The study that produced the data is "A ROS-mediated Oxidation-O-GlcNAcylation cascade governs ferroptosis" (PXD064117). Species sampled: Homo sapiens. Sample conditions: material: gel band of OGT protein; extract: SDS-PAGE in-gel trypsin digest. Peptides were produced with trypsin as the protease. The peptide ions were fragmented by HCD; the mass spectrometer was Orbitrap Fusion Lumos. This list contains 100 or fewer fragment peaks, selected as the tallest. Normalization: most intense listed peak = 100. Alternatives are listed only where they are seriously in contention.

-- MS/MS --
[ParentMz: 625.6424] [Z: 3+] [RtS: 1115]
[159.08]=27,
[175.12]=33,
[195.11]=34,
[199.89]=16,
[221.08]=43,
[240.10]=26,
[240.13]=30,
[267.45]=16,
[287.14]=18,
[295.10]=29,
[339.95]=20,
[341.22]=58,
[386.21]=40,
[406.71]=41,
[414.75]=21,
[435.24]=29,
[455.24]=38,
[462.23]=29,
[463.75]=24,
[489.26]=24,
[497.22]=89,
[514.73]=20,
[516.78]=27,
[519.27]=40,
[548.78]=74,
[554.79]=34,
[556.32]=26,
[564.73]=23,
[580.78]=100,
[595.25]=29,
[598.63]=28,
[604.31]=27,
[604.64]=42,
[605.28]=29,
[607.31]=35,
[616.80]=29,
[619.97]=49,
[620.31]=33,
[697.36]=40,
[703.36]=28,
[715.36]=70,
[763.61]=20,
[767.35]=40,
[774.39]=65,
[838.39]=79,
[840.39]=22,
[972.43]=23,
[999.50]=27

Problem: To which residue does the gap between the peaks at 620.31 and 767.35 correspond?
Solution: A difference of 147.04 is observed; it matches methionine (M) with oxidation, residue mass 147.04.

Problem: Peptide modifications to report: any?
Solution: Yes. What should be reported: oxidation on M11 and oxidation on M15.

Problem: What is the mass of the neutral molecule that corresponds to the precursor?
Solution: 1873.905 Da, the result of (m/z minus 1.00728) times 3.

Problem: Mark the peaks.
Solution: 580.78 is y10^2+, 838.39 is y7, 548.78 is y10-64^2+, 715.36 is b6, 774.39 is y7-64, 619.97 is precursor-17^3+, 604.64 is precursor-64^3+ 13C, 406.71 is b7^2+, 697.36 is b6-18, 519.27 is b9^2+, 767.35 is y6, 455.24 is b8^2+, 554.79 is b10^2+, 175.12 is y1, 620.31 is y5, 240.13 is b2-18, 435.24 is y3, 703.36 is y6-64, 999.50 is y9-64, 604.31 is precursor-64^3+, 556.32 is y5-64

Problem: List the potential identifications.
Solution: KEEKAEPPQAM(ox)NALM(ox)R
Estimated probability: 0.98
Lower-ranked matches: -

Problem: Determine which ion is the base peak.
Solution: mz=580.78; ion=y10^2+; description=the last 10 residues (PPQAMNALMR), charge 2+

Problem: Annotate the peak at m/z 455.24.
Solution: The ion at m/z 455.24 is b8^2+, corresponding to the first 8 residues (KEEKAEPP), charge 2+.

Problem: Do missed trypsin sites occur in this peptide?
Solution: missed=2; after K1 and K4.